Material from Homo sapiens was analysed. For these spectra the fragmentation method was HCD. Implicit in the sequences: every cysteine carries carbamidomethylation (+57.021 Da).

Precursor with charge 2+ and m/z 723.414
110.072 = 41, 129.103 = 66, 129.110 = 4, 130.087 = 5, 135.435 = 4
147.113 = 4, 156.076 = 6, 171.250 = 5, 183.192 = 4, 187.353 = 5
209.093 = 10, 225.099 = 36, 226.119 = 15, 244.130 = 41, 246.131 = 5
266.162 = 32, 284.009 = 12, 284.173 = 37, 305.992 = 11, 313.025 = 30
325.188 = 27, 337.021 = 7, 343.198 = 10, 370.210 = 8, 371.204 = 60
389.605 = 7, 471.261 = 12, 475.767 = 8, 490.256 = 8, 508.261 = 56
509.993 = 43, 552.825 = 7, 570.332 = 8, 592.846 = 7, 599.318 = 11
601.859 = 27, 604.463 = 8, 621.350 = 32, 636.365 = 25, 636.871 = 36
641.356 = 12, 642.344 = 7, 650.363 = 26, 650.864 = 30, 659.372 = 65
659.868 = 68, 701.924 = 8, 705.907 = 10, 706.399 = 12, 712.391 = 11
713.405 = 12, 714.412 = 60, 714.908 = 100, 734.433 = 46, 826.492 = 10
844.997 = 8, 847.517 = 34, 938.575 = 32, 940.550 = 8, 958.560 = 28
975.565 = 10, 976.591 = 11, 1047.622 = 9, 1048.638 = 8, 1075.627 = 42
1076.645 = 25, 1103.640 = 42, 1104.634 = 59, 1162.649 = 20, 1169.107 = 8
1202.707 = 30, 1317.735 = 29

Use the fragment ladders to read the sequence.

With m/z 723.414 and charge 2+, the precursor has a neutral mass of 1444.813 Da.

The y ions, taken from the C-terminus, build up from water plus a proton (19.018):
y1 147.113: +128.095 = K
y2 284.173: +137.060 = H
y3 371.204: +87.031 = S
y4 508.261: +137.057 = H
y5 621.350: +113.089 = L/I
y6 734.433: +113.083 = L/I
y7 847.517: +113.084 = L/I
y8 975.565: +128.048 = Q
y(n) 1103.640: +128.075 = possibly K, or Q, or A + G (order not shown)
y(n) 1202.707: +99.067 = V
y(n) 1317.735: +115.028 = D
How far from the last y ion to MH+? 128.09 = K

b ladder, starting at 1.007 for a proton, read from the N-terminus:
b2 244.130: +243.123 = possibly D + K, or R + S (order not shown)
b3 343.198: +99.068 = V
b(n) 471.261: +128.063 = possibly Q, or A + G (order not shown)
b(n) 599.318: +128.057 = Q
b(n) 712.391: +113.073 = L/I
b(n) 938.575: +226.184 = a mass that would fit L/I + L/I
b(n) 1075.627: +137.052 = H
b(n) 1162.649: +87.022 = S
What remains between the final b ion and the whole peptide (MH+, less water)? 265.16 = possibly H + K (order not shown)

These steps get as far as KDV[gap 128.063]QLLLHSHK, leaving the gaps open. Any L could be I.

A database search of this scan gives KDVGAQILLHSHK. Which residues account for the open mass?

- GA: calculated 128.059, observed 128.063
Calculated mass 1444.815 Da; observed 1444.813 Da.

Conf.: 99%
Fragment annotation: 110.072: imm. H | 129.103: y1-H2O | 130.087: y1-NH3 | 147.113: y1 | 225.099: internal HS | 226.119: b2-H2O | 244.130: b2 | 266.162: y2-H2O | 284.173: y2 | 325.188: b3-H2O | 343.198: b3 | 370.210: internal GAQI | 371.204: y3 | 471.261: b5 | 490.256: y4-H2O | 508.261: y4 | 592.846: y11-H2O++ | 599.318: b6 | 601.859: y11++ | 621.350: y5 | 641.356: b12-H2O++ | 650.363: b12++ | 650.864: y12-NH3++ | 659.372: y12++ | 659.868: y12++ isotope | 712.391: b7 | 714.412: p-H2O++ | 714.908: p-NH3++ | 734.433: y6 | 847.517: y7 | 938.575: b9 | 958.560: y8-NH3 | 975.565: y8 | 1075.627: b10 | 1103.640: y10 | 1162.649: b11 | 1202.707: y11 | 1317.735: y12